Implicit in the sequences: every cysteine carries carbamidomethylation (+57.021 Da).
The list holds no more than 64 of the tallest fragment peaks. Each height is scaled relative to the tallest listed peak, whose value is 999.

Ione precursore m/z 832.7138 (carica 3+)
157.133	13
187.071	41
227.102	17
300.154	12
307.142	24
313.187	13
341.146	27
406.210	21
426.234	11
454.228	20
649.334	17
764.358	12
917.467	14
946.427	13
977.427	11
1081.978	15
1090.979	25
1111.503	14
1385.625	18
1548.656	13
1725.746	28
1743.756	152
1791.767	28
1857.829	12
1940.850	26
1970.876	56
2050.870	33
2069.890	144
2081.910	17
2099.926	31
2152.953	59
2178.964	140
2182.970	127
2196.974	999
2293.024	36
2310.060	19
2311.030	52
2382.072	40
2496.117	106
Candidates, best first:
- DAIPENLPPLTADFAEDKDVCK and a calcium ion in place of two protons (+37.947 Da), position not fixed by the fragments	40%
Observed mass: 2495.120 Da
Annotated peaks: 187.071 b2; 227.102 internal PE; 300.154 b3; 307.142 y2; 341.146 internal PEN; 406.210 y3; 454.228 internal IPEN; 649.334 y5; 764.358 y6; 946.427 y8-H2O; 977.427 y17-NH3^2; 1111.503 y9; 1385.625 b13; 1725.746 y15-H2O; 1743.756 y15; 1970.876 y17; 2081.910 y18-H2O; 2099.926 y18; 2178.964 y19-H2O; 2196.974 y19; 2293.024 y20-NH3; 2310.060 y20; 2496.117 prec

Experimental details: The specimen is from Homo sapiens. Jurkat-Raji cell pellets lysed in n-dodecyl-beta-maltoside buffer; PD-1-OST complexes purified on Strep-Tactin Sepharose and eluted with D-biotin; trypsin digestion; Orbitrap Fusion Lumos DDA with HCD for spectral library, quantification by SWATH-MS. enzyme=trypsin. Instrument: Orbitrap Fusion Lumos. Fragment peaks have been charge-reduced to 1+ wherever their charge could be determined.